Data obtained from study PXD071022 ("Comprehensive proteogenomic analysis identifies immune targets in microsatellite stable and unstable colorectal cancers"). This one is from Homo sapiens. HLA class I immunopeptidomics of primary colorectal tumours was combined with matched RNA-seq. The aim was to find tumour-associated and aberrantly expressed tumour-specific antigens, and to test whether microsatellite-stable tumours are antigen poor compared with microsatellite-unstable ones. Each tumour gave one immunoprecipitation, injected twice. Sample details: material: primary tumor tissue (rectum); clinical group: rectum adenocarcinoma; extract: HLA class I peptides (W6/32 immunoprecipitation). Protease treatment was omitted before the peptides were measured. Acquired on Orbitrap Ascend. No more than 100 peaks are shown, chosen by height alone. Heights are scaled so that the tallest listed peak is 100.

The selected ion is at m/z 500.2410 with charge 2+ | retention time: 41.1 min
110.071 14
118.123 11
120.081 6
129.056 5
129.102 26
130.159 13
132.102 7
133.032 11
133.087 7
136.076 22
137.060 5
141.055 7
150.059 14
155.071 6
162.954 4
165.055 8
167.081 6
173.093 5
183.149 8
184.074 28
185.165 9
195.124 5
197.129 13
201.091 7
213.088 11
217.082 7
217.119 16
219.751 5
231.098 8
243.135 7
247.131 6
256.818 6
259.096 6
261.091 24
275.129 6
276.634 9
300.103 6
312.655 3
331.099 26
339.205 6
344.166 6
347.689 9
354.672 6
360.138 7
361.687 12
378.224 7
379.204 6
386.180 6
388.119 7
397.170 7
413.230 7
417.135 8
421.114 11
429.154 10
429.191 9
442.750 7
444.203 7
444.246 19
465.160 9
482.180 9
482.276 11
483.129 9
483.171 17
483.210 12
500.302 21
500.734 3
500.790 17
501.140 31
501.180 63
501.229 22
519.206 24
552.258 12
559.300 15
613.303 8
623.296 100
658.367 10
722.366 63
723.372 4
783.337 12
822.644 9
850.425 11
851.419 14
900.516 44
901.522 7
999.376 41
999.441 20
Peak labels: y1 = 150.059; b3 = 344.166; b5 = 552.258; b5 2+ = 276.634; b6 = 623.296; b7 = 722.366; b7 2+ = 361.687; b8 = 850.425; y2-NH3 = 261.091; b6-CH4SO = 559.300; b7-CH4SO = 658.367; H immonium = 110.071; b7 M+1 = 723.372
Best candidate: M[Oxidation]PVHAAVQM
How sure: 98%
Molecular formula: C42H70N12O12S2; Matched intensity: 25%; Cleavages seen: 5 of 8; Protein: Helicase-like transcription factor (HLTF, Q14527); Protein positions: 197-205; Protein's organism: Homo sapiens; Order not shown by the fragments: M1-V3, H4-A5